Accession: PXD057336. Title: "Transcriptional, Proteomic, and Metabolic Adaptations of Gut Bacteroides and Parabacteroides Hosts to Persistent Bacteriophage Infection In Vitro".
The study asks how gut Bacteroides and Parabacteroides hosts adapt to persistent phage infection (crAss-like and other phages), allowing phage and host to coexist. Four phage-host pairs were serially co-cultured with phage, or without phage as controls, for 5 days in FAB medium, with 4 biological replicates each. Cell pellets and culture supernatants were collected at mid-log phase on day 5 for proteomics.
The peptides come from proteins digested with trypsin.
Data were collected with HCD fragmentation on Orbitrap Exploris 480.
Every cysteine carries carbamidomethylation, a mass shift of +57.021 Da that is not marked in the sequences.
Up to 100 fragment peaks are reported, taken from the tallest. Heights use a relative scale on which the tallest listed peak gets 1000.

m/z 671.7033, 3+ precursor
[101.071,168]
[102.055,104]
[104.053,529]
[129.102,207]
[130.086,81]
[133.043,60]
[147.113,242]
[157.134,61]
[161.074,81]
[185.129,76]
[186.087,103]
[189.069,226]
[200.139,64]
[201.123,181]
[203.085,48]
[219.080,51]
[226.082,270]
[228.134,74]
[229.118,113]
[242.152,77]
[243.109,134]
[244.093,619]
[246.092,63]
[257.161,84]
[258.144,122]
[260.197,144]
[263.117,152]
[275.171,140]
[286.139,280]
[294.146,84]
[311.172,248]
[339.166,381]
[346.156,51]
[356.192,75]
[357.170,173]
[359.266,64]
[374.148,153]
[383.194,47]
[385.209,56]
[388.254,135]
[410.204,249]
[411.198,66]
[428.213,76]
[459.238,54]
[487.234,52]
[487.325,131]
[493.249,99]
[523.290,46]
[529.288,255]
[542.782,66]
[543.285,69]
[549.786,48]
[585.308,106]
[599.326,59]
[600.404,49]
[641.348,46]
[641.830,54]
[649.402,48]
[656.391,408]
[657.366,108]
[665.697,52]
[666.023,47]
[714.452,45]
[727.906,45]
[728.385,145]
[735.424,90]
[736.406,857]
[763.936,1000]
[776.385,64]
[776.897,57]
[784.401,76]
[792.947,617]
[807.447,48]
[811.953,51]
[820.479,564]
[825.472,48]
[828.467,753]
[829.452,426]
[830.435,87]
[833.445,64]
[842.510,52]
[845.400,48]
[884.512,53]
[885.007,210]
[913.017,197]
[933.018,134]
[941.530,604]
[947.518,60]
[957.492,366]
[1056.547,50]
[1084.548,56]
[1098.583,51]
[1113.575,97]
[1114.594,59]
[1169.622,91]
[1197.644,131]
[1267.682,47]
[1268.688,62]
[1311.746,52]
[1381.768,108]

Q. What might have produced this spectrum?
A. MGGQLGGDRVTVQNLQVLK
Certainty: confident

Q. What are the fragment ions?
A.
mz,ion
101.071,imm Q
104.053,imm M
129.102,y1-H2O
130.086,y1-NH3
147.113,y1
161.074,a2
189.069,b2
228.134,int(LGG)
243.109,int(GGQ)
246.092,b3
260.197,y2
346.156,a4
356.192,int(QNL)
359.266,y3
374.148,b4
459.238,a5
487.234,b5
487.325,y4
600.404,y5
649.402,y11^2
665.697,parent-H2O^3
666.023,parent-NH3^3
714.452,y6
735.424,y13^2
763.936,y14^2
820.479,y15^2
842.510,y7
884.512,y16^2
913.017,y17^2
933.018,y18-NH3^2
941.530,y18^2